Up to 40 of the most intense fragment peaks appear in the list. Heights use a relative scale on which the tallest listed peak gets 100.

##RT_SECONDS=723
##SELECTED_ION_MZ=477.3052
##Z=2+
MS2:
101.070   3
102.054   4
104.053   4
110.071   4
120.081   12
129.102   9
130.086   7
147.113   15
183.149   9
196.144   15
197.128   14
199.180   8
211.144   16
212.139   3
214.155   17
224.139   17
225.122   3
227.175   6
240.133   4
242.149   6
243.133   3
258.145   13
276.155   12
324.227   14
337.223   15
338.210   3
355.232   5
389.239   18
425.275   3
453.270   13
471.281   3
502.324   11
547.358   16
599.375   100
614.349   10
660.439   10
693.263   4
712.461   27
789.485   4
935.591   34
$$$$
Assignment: QLLPLLEK
Probability: 75%
Other contenders: QIIPLLEK (20%)
The I/L forms fit the peaks equally well.
Precursor neutral mass: 952.596 Da
Explained peaks for the first candidate:
  101.070 a1
  102.054 immonium E
  129.102 y1-H2O
  130.086 y1-NH3
  147.113 y1
  183.149 internal-LP-CO
  199.180 internal-LL-CO
  211.144 internal-LP
  214.155 a2
  224.139 b2-H2O
  225.122 b2-NH3
  227.175 internal-LL
  242.149 b2
  243.133 internal-LE
  258.145 y2-H2O
  276.155 y2
  324.227 internal-LLP
  337.223 b3-H2O
  338.210 b3-NH3
  355.232 b3
  389.239 y3
  453.270 internal-PLLE
  502.324 y4
  547.358 b5-H2O
  599.375 y5
  660.439 b6-H2O
  712.461 y6
  789.485 b7-H2O

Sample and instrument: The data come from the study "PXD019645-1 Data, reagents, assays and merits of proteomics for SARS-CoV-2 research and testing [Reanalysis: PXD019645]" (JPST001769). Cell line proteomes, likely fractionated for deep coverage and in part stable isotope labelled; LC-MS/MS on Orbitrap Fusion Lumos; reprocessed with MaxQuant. The sample was digested using trypsin. Acquisition instrument: Orbitrap Fusion Lumos.